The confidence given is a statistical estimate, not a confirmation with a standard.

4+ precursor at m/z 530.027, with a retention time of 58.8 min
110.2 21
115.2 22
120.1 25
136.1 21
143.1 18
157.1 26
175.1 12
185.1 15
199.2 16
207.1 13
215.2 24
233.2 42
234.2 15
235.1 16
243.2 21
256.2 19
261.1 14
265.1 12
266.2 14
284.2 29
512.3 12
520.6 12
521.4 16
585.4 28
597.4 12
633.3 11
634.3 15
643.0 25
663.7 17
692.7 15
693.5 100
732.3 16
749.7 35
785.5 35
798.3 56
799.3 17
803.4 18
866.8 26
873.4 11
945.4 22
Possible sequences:
1. AAIEYAITN(deam)DRDSVTLVHK (confidence 95%)
Formula: C92H149N25O32
Intensity explained: 47%
Bond coverage: 10 of 18
Observed mass: 2116.079 Da
Order taken from the database: D10-V14, T15-V17, H18-K19
Interpreted peaks:
imm H 110.2
a2 115.2
imm Y 136.1
b2 143.1
b3 256.2
y2-H2O 266.2
y2 284.2
y10^2 585.4
y5 597.4
y11^2 643.0
y12^2 693.5
b7 732.3
y13^2 749.7
y14^2 785.5
y15^2 866.8

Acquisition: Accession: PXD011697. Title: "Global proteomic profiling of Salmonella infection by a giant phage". The sample originates from Salmonella phage SPN3US. The sample: material: cells; medium: M9CA medium with glucose. Peptides were produced with trypsin as the protease. Which instrument? Orbitrap Fusion Lumos. Fragment tolerance: 0.5 m/z.